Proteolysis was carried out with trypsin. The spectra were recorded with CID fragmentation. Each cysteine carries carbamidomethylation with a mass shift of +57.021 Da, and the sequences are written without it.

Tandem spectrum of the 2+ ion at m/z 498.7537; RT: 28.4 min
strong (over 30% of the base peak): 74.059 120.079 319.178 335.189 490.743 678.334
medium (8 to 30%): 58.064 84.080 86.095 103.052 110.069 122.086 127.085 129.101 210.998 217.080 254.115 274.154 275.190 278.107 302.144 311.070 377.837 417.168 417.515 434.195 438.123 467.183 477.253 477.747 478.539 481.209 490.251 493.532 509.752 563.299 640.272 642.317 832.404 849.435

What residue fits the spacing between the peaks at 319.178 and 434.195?
The spacing comes out at 115.017. That corresponds to aspartate (D), residue mass 115.027.

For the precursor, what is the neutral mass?
995.493 Da, calculated as (m/z − 1.00728) × 2.

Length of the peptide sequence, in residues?
8 residues.

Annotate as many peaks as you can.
{"y3": 335.189, "y5": 563.299, "y6": 678.334, "y7": 849.435, "b2": 319.178, "b3": 434.195, "y1-H2O": 129.101, "y7-NH3": 832.404, "b2-NH3": 302.144, "immonium T": 74.059, "immonium K-NH3": 84.080, "immonium L/I": 86.095, "immonium F": 120.079}

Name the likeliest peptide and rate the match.
FK[Carbamyl]DLDSTK, 0.90